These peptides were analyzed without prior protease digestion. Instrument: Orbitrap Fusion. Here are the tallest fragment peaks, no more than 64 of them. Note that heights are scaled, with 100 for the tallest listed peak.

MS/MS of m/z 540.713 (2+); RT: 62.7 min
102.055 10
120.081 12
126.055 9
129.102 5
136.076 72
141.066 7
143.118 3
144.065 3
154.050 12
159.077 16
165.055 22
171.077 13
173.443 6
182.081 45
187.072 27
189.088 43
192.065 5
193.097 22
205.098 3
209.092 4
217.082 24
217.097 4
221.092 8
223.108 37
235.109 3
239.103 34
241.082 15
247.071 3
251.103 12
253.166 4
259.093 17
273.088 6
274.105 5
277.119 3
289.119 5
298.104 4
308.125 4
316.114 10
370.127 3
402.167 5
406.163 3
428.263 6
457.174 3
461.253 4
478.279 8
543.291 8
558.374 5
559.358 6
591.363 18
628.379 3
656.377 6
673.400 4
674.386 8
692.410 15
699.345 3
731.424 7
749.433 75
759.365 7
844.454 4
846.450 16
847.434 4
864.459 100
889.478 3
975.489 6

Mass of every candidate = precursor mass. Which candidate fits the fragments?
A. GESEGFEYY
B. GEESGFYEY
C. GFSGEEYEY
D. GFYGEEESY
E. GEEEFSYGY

Chosen: E (GEEEFSYGY). b and y ion matches: 3 for A, 3 for B, 2 for C, 2 for D and 5 for E.

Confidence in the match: high
Annotated peaks: y1 182.081, y2 239.103, y3 402.167, b2 187.072, b3 316.114, y2-H2O 221.092, b3-H2O 298.104, a2 159.077, int(SYG) 308.125, int(EEF) 406.163, Imm-E 102.055, Imm-F 120.081, Imm-Y 136.076